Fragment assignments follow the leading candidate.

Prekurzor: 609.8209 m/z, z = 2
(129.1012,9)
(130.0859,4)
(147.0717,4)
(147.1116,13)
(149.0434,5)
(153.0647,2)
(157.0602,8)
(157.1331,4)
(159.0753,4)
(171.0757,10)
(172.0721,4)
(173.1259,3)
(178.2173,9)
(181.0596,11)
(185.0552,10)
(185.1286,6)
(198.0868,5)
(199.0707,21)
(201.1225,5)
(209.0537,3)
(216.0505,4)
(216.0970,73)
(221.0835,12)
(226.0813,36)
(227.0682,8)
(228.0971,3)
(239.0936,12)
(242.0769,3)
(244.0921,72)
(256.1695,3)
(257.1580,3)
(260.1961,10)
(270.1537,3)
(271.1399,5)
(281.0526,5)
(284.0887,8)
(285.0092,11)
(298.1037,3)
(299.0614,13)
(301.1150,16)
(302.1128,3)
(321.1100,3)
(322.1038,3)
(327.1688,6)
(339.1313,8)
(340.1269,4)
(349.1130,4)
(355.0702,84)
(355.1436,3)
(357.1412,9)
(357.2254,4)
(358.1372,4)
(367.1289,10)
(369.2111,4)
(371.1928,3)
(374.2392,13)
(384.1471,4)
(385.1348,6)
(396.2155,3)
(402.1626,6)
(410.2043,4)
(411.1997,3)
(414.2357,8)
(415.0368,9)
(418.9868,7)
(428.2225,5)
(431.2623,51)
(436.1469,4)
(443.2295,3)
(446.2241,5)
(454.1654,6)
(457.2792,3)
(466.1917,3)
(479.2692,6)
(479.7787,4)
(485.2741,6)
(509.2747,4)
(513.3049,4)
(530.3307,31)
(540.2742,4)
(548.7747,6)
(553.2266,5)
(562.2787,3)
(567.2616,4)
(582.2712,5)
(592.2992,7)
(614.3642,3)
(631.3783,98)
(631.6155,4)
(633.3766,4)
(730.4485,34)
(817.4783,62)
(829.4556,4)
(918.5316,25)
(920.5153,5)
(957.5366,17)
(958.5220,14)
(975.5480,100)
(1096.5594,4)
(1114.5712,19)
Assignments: y1 147.1116, y2 260.1961, y3 374.2392, y4 431.2623, y5 530.3307, y6 631.3783, y7 730.4485, y8 817.4783, y9 918.5316, y10 975.5480, b2 244.0921, b3 301.1150, b4 402.1626, y1-H2O 129.1012, y1-NH3 130.0859, y4-NH3 414.2357, y5-NH3 513.3049, y10-H2O 957.5366, y10-NH3 958.5220, y10-H2O++ 479.2692, b2-H2O 226.0813, b2-NH3 227.0682, b3-NH3 284.0887, b4-NH3 385.1348, a2 216.0970, GT internal 159.0753, GN internal 172.0721, VT internal 201.1225, VGN internal 271.1399
What it could be: {"NEGTSVTVGNLK": "very strong"}
PTMs: none; Elemental formula: C50H87N15O20; Share of listed intensity explained: 61%; Bonds covered: 10 of 11; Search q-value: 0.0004; Precursor neutral mass: 1217.627 Da

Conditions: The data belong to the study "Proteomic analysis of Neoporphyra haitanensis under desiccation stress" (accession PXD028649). organism=Pyropia haitanensis. Recorded for this sample: material: thalli; treatment: desiccation to 5% relative water content. enzyme=trypsin. Mass spectrometer Orbitrap Fusion Lumos, fragmentation HCD.